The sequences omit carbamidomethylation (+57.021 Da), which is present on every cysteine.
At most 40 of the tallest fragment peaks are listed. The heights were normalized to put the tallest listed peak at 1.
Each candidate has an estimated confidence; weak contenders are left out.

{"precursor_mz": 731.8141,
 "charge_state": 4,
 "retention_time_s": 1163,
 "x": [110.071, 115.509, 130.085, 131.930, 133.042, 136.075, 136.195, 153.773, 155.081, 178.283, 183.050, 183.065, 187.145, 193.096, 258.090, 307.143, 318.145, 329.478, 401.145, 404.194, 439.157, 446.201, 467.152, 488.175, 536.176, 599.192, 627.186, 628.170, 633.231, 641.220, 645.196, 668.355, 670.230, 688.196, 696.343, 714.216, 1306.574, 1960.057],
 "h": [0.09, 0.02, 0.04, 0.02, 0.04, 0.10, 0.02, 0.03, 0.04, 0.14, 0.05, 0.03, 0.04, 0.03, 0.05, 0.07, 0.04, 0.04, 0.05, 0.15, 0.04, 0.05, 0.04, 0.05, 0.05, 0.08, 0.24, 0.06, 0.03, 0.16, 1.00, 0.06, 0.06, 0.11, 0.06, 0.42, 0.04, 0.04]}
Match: PGYQLHPSQAYCTDDNECLRDPCK
Chance of being right: 90%
PTMs: only the fixed ones | Formula: C121H182N36O43S3 | Precursor error: -1.7 ppm | Share of listed intensity explained: 18% | From protein: Latent-transforming growth factor beta-binding protein 2 (LTBP2, Q14767) | Protein's organism: Homo sapiens | Specificity: one end was not made by the enzyme | Order not shown by the fragments: P1-G2, L5-H6, P7-D21, C23-K24
Fragment annotation: y3+ 404.19, imm. Y 136.08, imm. H 110.07, y2+ 307.14, b6+ 696.34, b4+ 446.20, y1-NH3+ 130.09, b2+ 155.08, imm. C(cam) 133.04, b3+ 318.15

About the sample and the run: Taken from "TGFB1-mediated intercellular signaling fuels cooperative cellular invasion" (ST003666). Sampled organism(s): Homo sapiens. The digest was prepared with trypsin. The spectra come from Thermo Orbitrap Fusion Lumos Tribrid, and fragmentation was by HCD.